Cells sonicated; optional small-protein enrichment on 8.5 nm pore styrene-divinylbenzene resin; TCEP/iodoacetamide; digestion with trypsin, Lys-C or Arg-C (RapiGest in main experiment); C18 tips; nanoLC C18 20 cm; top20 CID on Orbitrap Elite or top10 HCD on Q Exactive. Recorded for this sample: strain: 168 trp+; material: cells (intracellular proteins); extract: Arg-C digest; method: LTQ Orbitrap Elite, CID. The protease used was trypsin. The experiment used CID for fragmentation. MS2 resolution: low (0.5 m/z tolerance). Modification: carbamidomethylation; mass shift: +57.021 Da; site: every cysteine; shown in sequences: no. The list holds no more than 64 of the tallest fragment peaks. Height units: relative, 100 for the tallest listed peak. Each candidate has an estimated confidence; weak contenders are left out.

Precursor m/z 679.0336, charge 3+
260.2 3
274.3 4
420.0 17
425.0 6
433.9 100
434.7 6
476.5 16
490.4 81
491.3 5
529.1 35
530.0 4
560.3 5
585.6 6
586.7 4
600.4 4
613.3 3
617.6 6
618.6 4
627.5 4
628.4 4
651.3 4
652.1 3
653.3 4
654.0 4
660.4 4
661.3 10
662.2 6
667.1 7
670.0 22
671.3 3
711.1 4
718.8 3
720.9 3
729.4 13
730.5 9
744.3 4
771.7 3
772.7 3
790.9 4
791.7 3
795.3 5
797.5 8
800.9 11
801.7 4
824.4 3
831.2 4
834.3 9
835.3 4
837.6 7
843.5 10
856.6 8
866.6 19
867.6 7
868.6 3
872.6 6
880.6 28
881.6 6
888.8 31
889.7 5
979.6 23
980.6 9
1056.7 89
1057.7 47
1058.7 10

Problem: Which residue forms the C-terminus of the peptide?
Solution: K = lysine.

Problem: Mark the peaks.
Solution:
y6: 730.5
y7: 801.7
y8: 872.6
y10: 1056.7
y10++: 529.1
b6: 729.4
b7: 866.6
b7++: 433.9
b8: 979.6
b8++: 490.4
b15++: 831.2
b16++: 888.8
b7 M+1: 867.6
b8 M+1: 980.6
y10 M+1: 1057.7

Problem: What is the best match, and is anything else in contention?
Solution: NREISEHIPSAALIEDIK, probability 0.99